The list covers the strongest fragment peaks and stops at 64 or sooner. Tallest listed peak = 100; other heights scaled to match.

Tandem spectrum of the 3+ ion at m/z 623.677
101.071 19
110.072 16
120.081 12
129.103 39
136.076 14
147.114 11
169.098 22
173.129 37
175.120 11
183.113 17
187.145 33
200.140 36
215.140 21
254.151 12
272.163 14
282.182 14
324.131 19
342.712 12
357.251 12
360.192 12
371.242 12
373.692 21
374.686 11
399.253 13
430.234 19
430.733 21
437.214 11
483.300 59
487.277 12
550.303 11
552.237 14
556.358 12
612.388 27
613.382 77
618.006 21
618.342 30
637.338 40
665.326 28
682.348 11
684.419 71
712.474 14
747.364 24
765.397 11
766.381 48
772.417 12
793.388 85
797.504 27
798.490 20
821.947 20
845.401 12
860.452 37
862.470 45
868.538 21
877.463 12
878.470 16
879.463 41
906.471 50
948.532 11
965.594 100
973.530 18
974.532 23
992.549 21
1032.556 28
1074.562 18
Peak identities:
147.114  y1
550.303  y5
637.338  y6
766.381  y7
879.463  y8
992.549  y9
877.463  b8
129.103  y1-H2O
374.686  y7-H2O^2
974.532  y9-H2O
862.470  y16-NH3^2
747.364  b7-NH3
373.692  b7-H2O^2
860.452  b8-NH3
430.234  b8-H2O^2
973.530  b9-NH3
101.071  a1
200.140  a2
618.006  p-NH3^3
110.072  Imm-H
618.342  p-NH3^3 iso1
Hits:
1) QVVGHGWLLLESGKMSK | 90%
Calculated mass: 1867.9978 Da; Bond coverage: 6 of 16; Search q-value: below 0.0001; Order taken from the database: Q1-L8, G13-S16

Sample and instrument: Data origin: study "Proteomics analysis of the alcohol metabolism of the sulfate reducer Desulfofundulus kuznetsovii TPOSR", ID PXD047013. The biological source of the sample is Desulfofundulus sp. TPOSR. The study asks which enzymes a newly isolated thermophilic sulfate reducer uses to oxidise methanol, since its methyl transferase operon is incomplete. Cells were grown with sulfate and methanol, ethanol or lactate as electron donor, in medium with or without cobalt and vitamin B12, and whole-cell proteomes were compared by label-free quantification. Conditions of this sample: strain: TPOSR (DSM 110707); genome: GCF_011393055.1; material: cells; treatment: lactate (20 mM) as electron donor; time: mid-exponential phase. The sample was digested using trypsin. Which instrument and fragmentation? Orbitrap Exploris 480 and HCD.